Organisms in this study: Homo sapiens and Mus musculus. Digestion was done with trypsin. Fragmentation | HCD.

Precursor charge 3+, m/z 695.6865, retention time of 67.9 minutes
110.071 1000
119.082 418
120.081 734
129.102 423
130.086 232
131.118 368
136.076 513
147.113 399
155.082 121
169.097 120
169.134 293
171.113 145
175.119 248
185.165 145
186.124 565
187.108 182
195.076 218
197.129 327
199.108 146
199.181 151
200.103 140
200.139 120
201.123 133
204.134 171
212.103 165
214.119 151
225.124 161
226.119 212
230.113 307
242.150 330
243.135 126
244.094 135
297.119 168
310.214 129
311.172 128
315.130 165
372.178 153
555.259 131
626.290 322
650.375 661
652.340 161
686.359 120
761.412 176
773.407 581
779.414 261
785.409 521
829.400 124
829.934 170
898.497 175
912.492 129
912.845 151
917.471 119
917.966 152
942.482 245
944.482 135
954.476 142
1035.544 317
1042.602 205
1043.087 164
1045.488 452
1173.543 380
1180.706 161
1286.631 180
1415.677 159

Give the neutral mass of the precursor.
By the relation M = (m/z − 1.00728) × 3, M is 2084.038 Da.

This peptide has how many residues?
A total of 17 residues.

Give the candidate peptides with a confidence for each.
LQSVLEEIQCYEPQLHR
Certainty: firm, 99%

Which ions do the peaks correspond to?
imm. H 110.071, imm. Y 136.076, y1 175.119, b2-NH3 225.124, b2 242.150, b3-H2O 311.172, internal LEE 372.178, y5 650.375, y6-H2O 761.412, y6 779.414, y13++ 829.400, b8 912.492, y7 942.482, y8 1045.488, y9 1173.543, y10 1286.631, y11 1415.677

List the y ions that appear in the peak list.
y1, y5, y6, y7, y8, y9, y10, y11 and y13.

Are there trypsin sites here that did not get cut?
Missed cleavages: none.